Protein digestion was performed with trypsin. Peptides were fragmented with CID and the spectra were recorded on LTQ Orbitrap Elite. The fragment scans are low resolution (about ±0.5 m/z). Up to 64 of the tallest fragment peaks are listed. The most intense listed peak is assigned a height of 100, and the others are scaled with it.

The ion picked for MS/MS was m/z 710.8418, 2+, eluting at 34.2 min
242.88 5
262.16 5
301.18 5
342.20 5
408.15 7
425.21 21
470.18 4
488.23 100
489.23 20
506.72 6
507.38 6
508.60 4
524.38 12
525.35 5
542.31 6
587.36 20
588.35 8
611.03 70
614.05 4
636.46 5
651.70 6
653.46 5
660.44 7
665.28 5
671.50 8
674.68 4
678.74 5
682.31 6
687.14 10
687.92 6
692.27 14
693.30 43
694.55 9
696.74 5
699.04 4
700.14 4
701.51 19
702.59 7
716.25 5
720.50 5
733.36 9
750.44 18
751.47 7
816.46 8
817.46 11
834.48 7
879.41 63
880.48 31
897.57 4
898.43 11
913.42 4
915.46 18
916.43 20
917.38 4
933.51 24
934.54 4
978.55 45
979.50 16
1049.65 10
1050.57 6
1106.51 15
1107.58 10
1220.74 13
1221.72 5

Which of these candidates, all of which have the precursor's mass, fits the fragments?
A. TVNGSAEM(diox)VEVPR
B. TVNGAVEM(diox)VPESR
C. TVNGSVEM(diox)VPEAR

Final answer: B, TVNGAVEM(diox)VPESR.

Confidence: 90%
Peak labels: 262.16 y2, 425.21 b5-18, 488.23 y4, 489.23 y4 M+1, 524.38 b6-18, 542.31 b6, 587.36 y5, 588.35 y5 M+1, 611.03 y11(2+), 653.46 b7-18, 660.44 y12(2+), 671.50 b7, 733.36 y6-17, 750.44 y6, 751.47 y6 M+1, 816.46 b8-18, 817.46 b8-17, 834.48 b8, 879.41 y7, 880.48 y7 M+1, 915.46 b9-18, 916.43 b9-17, 917.38 b9-17 M+1, 933.51 b9, 934.54 b9 M+1, 978.55 y8, 979.50 y8 M+1, 1049.65 y9, 1050.57 y9 M+1, 1106.51 y10, 1107.58 y10 M+1, 1220.74 y11, 1221.72 y11 M+1